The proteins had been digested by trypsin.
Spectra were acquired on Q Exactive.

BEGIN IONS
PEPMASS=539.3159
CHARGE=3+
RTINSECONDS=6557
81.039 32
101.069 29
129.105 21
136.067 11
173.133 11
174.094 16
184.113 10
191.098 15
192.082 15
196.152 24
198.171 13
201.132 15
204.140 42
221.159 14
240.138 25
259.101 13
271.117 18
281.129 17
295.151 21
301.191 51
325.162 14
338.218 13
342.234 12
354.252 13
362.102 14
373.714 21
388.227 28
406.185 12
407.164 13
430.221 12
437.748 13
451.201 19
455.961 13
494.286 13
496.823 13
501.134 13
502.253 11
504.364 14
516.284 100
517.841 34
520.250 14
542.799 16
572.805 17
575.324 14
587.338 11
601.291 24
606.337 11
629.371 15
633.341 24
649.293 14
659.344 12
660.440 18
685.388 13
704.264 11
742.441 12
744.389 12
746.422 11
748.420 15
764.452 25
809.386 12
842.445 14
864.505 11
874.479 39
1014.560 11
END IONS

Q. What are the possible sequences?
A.
* KEFDILQLLAGSPGK (0.99)

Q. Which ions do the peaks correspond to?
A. [(204.14, "y(2)+"), (301.19, "y(3)+"), (388.23, "y(4)+"), (516.28, "y(6)+"), (629.37, "y(7)+"), (742.44, "y(8)+"), (520.25, "b(4)+"), (633.34, "b(5)+"), (746.42, "b(6)+"), (373.71, "b(6)++"), (874.48, "b(7)+"), (437.75, "b(7)++"), (494.29, "b(8)++"), (129.11, "y(1)-H2O+"), (240.14, "b(2)-H2O+"), (606.34, "b(11)-NH3++")]

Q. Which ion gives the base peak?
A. mz=516.284; ion=y(6)+; description=the last 6 residues (AGSPGK), charge 1+

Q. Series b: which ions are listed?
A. b4, b5, b6, b7 and b8.

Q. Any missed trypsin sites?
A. Missed cleavages: 1; C-terminal to K1.